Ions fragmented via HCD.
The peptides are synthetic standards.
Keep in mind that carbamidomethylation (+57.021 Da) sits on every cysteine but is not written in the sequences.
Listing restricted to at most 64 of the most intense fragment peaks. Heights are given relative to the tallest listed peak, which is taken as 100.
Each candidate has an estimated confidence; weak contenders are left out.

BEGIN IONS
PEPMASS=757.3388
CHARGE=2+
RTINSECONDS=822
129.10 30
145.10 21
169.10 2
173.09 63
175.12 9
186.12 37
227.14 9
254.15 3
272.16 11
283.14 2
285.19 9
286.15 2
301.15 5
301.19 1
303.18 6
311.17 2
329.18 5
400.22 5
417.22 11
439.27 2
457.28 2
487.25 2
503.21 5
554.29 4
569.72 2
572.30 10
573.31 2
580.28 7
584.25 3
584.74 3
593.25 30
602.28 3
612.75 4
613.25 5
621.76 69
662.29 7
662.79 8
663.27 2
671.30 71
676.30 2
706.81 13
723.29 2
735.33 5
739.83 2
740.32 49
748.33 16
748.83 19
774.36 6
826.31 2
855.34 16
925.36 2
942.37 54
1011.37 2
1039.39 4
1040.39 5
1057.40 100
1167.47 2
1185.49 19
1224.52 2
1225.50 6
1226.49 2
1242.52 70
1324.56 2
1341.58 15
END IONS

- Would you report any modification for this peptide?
  No, there is none to report.

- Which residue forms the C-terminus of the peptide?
  R (arginine).

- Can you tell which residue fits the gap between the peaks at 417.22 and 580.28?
  For a gap of 163.06, the match is tyrosine (Y), with residue mass 163.06.

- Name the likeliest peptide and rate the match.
  TAVGKDSDCYNQR
Assignment confidence: almost certain
Next best: none

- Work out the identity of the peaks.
  a(2) = 145.10, b(2) = 173.09, y(1) = 175.12, internal GK = 186.12, b(3)-18 = 254.15, b(3) = 272.16, internal VGK = 285.19, y(2)-17 = 286.15, internal GKD = 301.15, a(4) = 301.19, y(2) = 303.18, b(4)-18 = 311.17, b(4) = 329.18, y(3) = 417.22, b(5)-18 = 439.27, b(5) = 457.28, b(6)-18 = 554.29, b(6) = 572.30, y(4) = 580.28, y(9)-18^2+ = 584.25, y(9)-17^2+ = 584.74, y(9)^2+ = 593.25, y(10)-18^2+ = 612.75, y(10)-17^2+ = 613.25, y(10)^2+ = 621.76, y(11)-18^2+ = 662.29, y(11)-17^2+ = 662.79, y(11)^2+ = 671.30, y(12)^2+ = 706.81, y(5)-17 = 723.29, y(5) = 740.32, parent-18^2+ = 748.33, parent-17^2+ = 748.83, b(8) = 774.36, y(6) = 855.34, y(7)-17 = 925.36, y(7) = 942.37, y(8)-18 = 1039.39, y(8)-18 13C = 1040.39, y(8) = 1057.40, y(9) = 1185.49, y(10)-18 = 1224.52, y(10) = 1242.52, y(11)-17 = 1324.56, y(11) = 1341.58